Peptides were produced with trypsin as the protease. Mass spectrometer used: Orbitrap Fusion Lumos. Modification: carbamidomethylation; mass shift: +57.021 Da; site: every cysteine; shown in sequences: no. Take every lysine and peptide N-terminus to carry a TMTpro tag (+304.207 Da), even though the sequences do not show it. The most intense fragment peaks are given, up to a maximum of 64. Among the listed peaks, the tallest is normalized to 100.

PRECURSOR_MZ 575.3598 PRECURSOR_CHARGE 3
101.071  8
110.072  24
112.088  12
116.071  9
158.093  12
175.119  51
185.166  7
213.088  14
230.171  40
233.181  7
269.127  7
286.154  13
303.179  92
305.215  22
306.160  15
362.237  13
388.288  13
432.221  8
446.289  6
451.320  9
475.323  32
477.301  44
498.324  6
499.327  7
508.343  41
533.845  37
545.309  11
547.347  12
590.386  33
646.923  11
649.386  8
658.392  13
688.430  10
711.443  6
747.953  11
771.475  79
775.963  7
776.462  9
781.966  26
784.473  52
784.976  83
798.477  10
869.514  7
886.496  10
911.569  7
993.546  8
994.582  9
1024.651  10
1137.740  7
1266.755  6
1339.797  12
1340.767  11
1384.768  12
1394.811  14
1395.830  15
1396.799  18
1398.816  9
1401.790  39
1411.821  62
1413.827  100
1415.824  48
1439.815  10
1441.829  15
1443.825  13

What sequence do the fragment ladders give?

Neutral precursor mass: 1723.058 Da, from m/z 575.3598 at charge 3+.

y ions: C-terminus first, starting mass water plus a proton (19.018):
y1 175.119: +156.101 = R
y2 303.179: +128.060 = Q
y3 432.221: +129.042 = E
y4 545.309: +113.088 = L/I
y5 658.392: +113.083 = L/I
y6 771.475: +113.083 = L/I
y7 886.496: +115.021 = D
From the end of the y ladder to the whole peptide (MH+): 837.57 = maybe K(+304.21) + T, after taking off the terminal +304.21; order not shown

Together the steps give [gap 837.57]DLLLEQR, with each open stretch written as its mass. Leu and Ile weigh the same, so both are written L.

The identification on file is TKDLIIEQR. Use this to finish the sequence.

(+304.21)-TK(+304.21) weighs 837.557, for the gap of 837.57.
The whole peptide comes to 1723.049 Da, against 1723.058 measured.

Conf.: 0.99
Peak annotations:
303.179 → y2
771.475 → y6
175.119 → y1
477.301 → b3 2+
533.845 → b4 2+
590.386 → b5 2+
305.215 → tag ion
286.154 → y2-NH3
658.392 → y5
158.093 → y1-NH3
112.088 → imm. R-NH3
545.309 → y4
646.923 → b6 2+
886.496 → y7
432.221 → y3
101.071 → imm. Q
711.443 → b7 2+